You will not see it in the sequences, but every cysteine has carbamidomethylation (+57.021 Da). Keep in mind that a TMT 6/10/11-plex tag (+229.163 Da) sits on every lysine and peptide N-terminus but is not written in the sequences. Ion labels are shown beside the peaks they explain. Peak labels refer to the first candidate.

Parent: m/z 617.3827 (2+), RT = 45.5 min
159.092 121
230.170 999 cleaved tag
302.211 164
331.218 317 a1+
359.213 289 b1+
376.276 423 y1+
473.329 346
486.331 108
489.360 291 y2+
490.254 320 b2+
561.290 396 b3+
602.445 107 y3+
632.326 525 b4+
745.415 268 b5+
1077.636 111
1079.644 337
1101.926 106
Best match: EMAALIK
Conf.: confident, 99%
Other contenders: none
Elemental formula: C50[13C]8H102N10[15N]2O14S | Monoisotopic mass: 1232.7568 Da | Mass error: -4.8 ppm | Protein: Aspartate aminotransferase, mitochondrial (got2a, Q7SYK7) | Position in protein: 226-232 | Neutral mass: 1232.751 Da | Order not shown by the fragments: none

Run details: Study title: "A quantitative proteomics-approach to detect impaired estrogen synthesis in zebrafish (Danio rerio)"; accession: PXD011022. Sample organism: Danio rerio. Zebrafish were exposed for 21 days to the aromatase inhibitor fadrozole at 0, 0.1, 1 and 10 µg/L in a fish short-term reproduction assay to link aromatase inhibition with reproductive effects. Liver and gonad proteomes of each sex were quantified by TMT-6plex, with the dose groups and replicates pooled into one multiplexed run per tissue. Experimental condition: material: liver; time: 21 days exposure. Enzymatic digestion was performed using trypsin. Mass spectrometer: Q Exactive.